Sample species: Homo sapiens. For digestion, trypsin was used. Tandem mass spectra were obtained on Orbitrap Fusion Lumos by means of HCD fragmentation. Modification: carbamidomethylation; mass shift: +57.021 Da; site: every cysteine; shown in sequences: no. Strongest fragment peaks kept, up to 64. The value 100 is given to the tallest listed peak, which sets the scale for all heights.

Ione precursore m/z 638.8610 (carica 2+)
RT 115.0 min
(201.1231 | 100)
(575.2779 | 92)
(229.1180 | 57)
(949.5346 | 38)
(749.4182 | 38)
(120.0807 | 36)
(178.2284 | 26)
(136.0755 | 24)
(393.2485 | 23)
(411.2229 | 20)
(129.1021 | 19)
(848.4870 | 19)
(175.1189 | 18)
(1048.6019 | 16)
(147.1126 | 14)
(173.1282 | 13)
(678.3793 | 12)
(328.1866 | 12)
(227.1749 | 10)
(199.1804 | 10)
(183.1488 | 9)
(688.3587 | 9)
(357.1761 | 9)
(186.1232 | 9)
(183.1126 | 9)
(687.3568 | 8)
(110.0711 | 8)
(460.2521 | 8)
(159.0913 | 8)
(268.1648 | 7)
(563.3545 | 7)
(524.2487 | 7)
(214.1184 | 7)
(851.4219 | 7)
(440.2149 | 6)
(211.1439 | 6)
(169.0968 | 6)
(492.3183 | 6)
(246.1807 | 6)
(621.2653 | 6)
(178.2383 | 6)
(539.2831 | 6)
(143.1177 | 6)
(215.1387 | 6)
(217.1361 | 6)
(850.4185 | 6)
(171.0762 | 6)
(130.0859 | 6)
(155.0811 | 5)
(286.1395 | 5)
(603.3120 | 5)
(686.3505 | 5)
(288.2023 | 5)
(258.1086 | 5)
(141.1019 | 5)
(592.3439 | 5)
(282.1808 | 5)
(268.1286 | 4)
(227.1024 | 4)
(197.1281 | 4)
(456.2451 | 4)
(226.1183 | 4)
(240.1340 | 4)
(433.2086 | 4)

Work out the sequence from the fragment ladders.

Converting the precursor at m/z 638.8610 (2+) to neutral mass gives 1275.707 Da.

y-ion series, C-terminus onward, starting at 19.018 (water plus a proton):
y1 147.1126: +128.0948 = K
y2 246.1807: +99.0681 = V
y3 393.2485: +147.0678 = F
y4 492.3183: +99.0698 = V
y5 563.3545: +71.0362 = A
y6 678.3793: +115.0248 = perhaps D
y7 749.4182: +71.0389 = A
y8 848.4870: +99.0688 = V
y9 949.5346: +101.0476 = T
y10 1048.6019: +99.0673 = V
Gap from the last y ion to MH+: 228.11 = a gap (could be D + L/I, or E + V, or M + P, in either order)

b ions: N-terminus first, starting mass one proton (1.007):
b2 229.1180: +228.1107 = a gap (could be D + L/I, or E + V, or M + P, in either order)
b3 328.1866: +99.0686 = V

From these steps alone: [gap 228.1107]VTVA[gap 115.0248]AVFVK.

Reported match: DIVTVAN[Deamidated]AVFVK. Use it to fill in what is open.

228.1107 Da is DI, whose residues add up to 228.111.
115.0248 Da is N[Deamidated], whose residues add up to 115.027.
Peptide mass: 1275.707 Da (calculated).

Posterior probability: 99%
Assigned peaks: 120.0807 imm(F) | 129.1021 y1-18 | 130.0859 y1-17 | 147.1126 y1 | 201.1231 a2 | 229.1180 b2 | 246.1807 y2 | 258.1086 internal AN[Deamidated]A | 286.1395 internal VAN[Deamidated] | 328.1866 b3 | 357.1761 internal VAN[Deamidated]A | 393.2485 y3 | 411.2229 b4-18 | 433.2086 internal N[Deamidated]AVF | 492.3183 y4 | 563.3545 y5 | 678.3793 y6 | 749.4182 y7 | 848.4870 y8 | 949.5346 y9 | 1048.6019 y10